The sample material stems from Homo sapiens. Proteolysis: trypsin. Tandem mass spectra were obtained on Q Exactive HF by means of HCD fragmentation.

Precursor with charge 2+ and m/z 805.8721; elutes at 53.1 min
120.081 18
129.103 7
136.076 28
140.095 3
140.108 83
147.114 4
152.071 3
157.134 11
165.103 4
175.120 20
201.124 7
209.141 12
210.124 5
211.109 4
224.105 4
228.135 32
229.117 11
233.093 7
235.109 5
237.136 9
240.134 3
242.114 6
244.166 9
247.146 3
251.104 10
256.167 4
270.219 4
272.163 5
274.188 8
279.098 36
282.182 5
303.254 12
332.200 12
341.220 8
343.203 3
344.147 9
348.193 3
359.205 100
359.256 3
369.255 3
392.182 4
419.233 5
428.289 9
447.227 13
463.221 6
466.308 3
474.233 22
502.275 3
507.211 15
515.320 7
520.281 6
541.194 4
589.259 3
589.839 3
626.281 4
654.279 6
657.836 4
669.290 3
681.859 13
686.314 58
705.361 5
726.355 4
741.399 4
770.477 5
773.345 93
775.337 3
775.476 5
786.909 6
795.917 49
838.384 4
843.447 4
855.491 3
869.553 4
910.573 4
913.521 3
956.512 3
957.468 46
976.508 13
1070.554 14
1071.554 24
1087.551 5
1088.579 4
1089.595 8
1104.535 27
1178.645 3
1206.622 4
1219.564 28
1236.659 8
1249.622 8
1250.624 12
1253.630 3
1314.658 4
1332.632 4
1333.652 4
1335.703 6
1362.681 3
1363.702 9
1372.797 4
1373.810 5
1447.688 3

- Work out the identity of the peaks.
  120.08 [immonium F]; 136.08 [immonium Y]; 175.12 [y1]; 201.12 [int. DL-28]; 229.12 [int. DL]; 244.17 [int. K(+56.03)S-28]; 251.10 [a2]; 272.16 [int. K(+56.03)S]; 279.10 [b2]; 332.20 [int. FK(+56.03)]; 344.15 [int. DLD]; 359.21 [y3]; 392.18 [b3]; 419.23 [int. FK(+56.03)S]; 447.23 [int. DFK(+56.03)]; 463.22 [b7^2]; 474.23 [y4]; 507.21 [b4]; 589.26 [y5]; 626.28 [a5]; 654.28 [b5]; 669.29 [y6-17]; 686.31 [y6]; 773.35 [y7]; 957.47 [y8]; 1104.54 [y9]; 1219.56 [y10]; 1447.69 [y12]

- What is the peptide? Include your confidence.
  YDLDFK(+56.03)SPDDPSR (0.90)